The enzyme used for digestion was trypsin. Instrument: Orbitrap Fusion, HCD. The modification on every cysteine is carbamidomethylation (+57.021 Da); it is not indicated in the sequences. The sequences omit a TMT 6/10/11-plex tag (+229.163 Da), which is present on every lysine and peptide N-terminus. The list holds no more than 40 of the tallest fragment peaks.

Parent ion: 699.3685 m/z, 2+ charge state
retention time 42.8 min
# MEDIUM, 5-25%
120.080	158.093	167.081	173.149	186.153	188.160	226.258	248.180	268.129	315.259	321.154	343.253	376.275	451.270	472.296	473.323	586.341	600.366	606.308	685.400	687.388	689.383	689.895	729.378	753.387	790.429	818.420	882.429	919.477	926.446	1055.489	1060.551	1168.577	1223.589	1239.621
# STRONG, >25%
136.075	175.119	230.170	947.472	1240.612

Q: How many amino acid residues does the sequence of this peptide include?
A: Its length is 9 residues.

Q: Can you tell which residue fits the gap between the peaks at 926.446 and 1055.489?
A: The gap equals 129.043 and corresponds to glutamate (E), which has a residue mass of 129.043.

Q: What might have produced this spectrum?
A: LENTMELYR
Confidence: 0.99
Could also be: none

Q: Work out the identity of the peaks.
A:
230.170,intact tag
136.075,imm. Y
175.119,y1
947.472,b6
818.420,b5
687.388,b4
472.296,b2
343.253,b1
321.154,y2-NH3
451.270,y3
315.259,a1
158.093,y1-NH3
1055.489,y8
1060.551,b7
926.446,y7
586.341,b3
790.429,a5
919.477,a6

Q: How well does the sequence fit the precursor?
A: The expected m/z is 699.3684, making the error +0.1 ppm.

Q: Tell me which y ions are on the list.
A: y1, y3, y7 and y8.

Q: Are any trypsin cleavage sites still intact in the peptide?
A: No site was missed.

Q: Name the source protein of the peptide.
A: Inositol hexakisphosphate and diphosphoinositol-pentakisphosphate kinase 2 (PPIP5K2, O43314), residues 742 to 750.